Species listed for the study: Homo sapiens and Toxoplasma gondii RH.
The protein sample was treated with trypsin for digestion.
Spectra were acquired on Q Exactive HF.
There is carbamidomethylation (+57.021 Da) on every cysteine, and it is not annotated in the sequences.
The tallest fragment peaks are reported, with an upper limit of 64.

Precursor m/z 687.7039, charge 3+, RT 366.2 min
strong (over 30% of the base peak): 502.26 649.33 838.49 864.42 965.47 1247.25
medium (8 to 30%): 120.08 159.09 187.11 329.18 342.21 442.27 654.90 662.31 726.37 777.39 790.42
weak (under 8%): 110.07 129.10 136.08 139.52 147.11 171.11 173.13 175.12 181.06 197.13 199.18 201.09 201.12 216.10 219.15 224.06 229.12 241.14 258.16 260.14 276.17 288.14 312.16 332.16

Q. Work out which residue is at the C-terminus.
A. R = arginine.

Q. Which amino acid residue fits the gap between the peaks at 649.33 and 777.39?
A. Subtraction gives 128.06, which matches the residue mass of glutamine (Q) (128.06).

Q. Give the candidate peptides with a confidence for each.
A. SQLLDLVVDLTSQFPETR
Reliability: 99%

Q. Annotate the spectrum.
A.
175.12 → y1
276.17 → y2
502.26 → y4
649.33 → y5
777.39 → y6
864.42 → y7
965.47 → y8
216.10 → b2
329.18 → b3
442.27 → b4
258.16 → y2-H2O
312.16 → b3-NH3
201.12 → int(LD-CO)
229.12 → int(LD)
120.08 → imm. F

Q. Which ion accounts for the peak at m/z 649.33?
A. Ion y5 is the peak at m/z 649.33: the last 5 residues (FPETR), charge 1+.

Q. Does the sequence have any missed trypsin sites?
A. Zero missed sites.

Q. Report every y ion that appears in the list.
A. y1, y2, y4, y5, y6, y7 and y8.

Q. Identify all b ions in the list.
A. b2, b3 and b4.